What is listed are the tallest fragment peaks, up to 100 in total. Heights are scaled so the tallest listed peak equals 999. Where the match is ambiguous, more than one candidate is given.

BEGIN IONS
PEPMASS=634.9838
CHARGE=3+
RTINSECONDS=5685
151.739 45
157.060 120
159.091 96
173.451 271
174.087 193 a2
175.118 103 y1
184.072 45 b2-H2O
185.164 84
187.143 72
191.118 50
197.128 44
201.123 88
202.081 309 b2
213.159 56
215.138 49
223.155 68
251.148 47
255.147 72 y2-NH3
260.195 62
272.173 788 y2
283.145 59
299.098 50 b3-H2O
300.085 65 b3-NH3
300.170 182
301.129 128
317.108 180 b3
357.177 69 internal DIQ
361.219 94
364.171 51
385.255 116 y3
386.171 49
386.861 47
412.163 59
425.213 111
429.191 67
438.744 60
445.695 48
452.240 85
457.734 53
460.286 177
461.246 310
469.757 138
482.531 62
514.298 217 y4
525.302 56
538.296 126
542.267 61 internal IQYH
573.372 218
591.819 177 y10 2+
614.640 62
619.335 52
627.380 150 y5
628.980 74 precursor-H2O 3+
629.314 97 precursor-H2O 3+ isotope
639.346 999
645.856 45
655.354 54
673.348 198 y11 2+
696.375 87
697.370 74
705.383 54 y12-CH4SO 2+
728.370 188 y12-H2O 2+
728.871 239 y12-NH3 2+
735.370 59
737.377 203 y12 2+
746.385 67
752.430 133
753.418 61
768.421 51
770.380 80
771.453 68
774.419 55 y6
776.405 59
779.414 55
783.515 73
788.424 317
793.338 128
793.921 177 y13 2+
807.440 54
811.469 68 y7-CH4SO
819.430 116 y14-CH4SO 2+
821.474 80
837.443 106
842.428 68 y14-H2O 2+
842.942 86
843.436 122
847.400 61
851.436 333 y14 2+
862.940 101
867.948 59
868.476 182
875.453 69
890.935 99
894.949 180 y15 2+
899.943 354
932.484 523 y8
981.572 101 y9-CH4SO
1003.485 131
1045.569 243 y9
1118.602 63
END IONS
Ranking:
- NSDIQYHIGTM(ox)IEIPR, probability 99%
Molecular formula: C82H131N23O27S
Error: -0.5 ppm
Measured neutral mass: 1901.930 Da
Stretches of unproven order: G9-T10

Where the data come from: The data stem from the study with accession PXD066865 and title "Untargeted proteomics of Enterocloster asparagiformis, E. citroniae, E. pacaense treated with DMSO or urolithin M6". Conditions of this sample: material: cell lysate; treatment: vehicle (DMSO); time: 4 h. The peptides result from digestion with trypsin. Run on Orbitrap Fusion.